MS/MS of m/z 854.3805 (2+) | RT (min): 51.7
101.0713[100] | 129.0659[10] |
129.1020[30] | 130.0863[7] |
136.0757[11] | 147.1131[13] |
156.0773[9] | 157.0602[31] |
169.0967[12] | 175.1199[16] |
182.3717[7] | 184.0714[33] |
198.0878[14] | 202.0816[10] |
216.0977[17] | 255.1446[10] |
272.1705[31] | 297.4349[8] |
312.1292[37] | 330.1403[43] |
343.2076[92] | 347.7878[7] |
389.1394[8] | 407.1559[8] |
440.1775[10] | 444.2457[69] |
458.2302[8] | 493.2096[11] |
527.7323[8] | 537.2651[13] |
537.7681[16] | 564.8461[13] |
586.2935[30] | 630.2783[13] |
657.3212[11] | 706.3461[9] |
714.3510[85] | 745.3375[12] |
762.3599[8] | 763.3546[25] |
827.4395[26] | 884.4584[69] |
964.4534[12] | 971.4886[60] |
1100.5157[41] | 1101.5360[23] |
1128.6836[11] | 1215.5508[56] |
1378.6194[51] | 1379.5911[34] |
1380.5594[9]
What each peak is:
y1 +R 175.1199
y2 +P 272.1705
y3 +A 343.2076
y4 +D 458.2302
y6 +GA 586.2935
y7 +A 657.3212
y8 +G 714.3510
y9 +L 827.4395
y10 +G 884.4584
y11 +S 971.4886
y12 +E 1100.5157
y13 +D 1215.5508
y14 +Y 1378.6194
b2 +[Carbamidomethyl]-GS 202.0816
b3 +Q 330.1403
b4 +Y 493.2096
y2-NH3 255.1446
y15-NH3++ 745.3375
b2-H2O 184.0714
b3-H2O 312.1292
internal GA 129.0659
internal AP 169.0967
internal SQ-H2O 198.0878
internal SQ 216.0977
internal QYD 407.1559
immonium Q 101.0713
immonium Y 136.0757
Candidate: [Carbamidomethyl]-GSQYDESGLGAGADAPR
Match probability: 0.70
Other contenders: none found
Measured neutral mass: 1706.746 Da

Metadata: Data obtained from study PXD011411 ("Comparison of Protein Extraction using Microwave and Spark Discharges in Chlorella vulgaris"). The sample is from Chlorella vulgaris. Recorded for this sample: material: whole cells; treatment: spark discharge; extract: pellet; time: directly processed. Proteins were cut into peptides with trypsin. Note that the data were acquired on Q Exactive with HCD fragmentation.